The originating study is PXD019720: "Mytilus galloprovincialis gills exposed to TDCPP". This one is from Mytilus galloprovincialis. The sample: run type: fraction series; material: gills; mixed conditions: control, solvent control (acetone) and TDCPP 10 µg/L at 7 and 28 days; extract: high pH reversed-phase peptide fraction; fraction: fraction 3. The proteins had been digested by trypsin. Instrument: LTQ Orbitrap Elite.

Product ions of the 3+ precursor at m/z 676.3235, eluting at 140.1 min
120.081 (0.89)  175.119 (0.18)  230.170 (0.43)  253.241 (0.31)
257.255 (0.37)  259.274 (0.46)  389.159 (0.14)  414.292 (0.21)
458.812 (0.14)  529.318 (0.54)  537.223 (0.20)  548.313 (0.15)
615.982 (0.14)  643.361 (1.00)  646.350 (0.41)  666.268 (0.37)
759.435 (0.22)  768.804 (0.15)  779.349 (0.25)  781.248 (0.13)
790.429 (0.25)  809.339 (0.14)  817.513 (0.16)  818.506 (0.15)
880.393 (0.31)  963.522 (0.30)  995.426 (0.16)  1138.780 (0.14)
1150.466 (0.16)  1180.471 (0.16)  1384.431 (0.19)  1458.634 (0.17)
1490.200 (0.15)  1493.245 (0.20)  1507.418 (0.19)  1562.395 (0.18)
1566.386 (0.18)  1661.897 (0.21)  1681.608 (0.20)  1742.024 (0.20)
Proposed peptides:
1) (+229.16)-ALDNFNQDTLEMC(+57.02)AR	0.99
Mods: a TMT 6/10/11-plex tag on the N-terminus and carbamidomethylation on C13
Theoretical neutral mass: 2025.9451 Da
Explained intensity: 47%
Cleavages seen: 10 of 14
Protein: Dynein heavy chain, axonemal (MGAL_10B018576, A0A8B6FGA8)
Location: 3960-3974
Protein's organism: Mytilus galloprovincialis
Order not shown by the fragments: A1-L2, N6-Q7, M12-A14
Peaks accounted for: 120.081 -> immonium F; 175.119 -> y1; 230.170 -> tag ion; 389.159 -> y3-NH3; 414.292 -> b2; 529.318 -> b3; 537.223 -> y4; 643.361 -> b4; 666.268 -> y5; 779.349 -> y6; 790.429 -> b5; 880.393 -> y7; 995.426 -> y8